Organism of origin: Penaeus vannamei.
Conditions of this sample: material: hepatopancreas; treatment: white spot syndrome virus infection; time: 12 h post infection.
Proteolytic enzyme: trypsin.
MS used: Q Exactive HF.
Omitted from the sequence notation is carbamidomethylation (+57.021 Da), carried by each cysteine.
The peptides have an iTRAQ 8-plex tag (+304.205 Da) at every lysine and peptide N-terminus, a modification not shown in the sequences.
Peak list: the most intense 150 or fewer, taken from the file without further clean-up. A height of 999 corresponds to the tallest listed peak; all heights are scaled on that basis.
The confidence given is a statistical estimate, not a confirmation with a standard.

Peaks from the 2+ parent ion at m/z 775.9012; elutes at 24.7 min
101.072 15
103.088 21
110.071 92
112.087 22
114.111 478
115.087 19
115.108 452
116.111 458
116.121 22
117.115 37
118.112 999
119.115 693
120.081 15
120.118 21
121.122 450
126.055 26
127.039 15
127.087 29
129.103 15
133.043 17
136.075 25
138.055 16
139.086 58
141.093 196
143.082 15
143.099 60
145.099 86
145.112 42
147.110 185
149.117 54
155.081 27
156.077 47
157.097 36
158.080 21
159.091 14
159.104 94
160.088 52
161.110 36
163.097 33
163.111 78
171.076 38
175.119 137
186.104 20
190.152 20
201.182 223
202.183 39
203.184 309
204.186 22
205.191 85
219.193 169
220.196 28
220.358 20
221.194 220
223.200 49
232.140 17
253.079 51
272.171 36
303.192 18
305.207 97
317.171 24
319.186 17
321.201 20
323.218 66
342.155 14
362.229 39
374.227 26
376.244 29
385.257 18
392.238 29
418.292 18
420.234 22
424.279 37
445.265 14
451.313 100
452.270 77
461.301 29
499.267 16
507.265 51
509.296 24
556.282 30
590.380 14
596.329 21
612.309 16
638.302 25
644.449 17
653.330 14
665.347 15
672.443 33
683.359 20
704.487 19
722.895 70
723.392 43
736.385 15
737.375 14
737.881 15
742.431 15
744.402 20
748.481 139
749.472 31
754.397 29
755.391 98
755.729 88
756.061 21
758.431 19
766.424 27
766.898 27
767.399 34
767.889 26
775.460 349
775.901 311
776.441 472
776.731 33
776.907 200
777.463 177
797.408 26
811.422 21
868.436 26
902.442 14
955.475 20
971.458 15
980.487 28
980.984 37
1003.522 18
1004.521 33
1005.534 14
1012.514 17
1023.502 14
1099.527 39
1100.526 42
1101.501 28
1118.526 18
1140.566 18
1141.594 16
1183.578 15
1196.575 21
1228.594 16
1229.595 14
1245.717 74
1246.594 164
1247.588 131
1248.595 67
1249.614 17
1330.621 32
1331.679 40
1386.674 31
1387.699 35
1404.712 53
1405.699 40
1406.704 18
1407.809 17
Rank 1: FGSSAGCEK
Confidence: 90%
Mods: only the fixed ones | Precursor mass error: -9.1 ppm | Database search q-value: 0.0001 | Measured neutral mass: 1549.788 Da | Order not fixed by the main ion series: none
Peak assignments:
114.111  reporter
115.108  reporter
116.111  reporter
116.121  reporter
117.115  reporter
118.112  reporter
119.115  reporter
120.118  reporter
121.122  reporter
133.043  immonium C(cam)
305.207  intact tag
424.279  a1
451.313  y1
452.270  b1
509.296  b2
596.329  b3
665.347  b4-H2O
683.359  b4
736.385  b5-H2O
754.397  b5
766.898  parent-H2O^2
767.399  parent-NH3^2
775.901  parent^2
797.408  y4
811.422  b6
868.436  y5
955.475  y6
971.458  b7
1099.527  y8
1100.526  y8 13C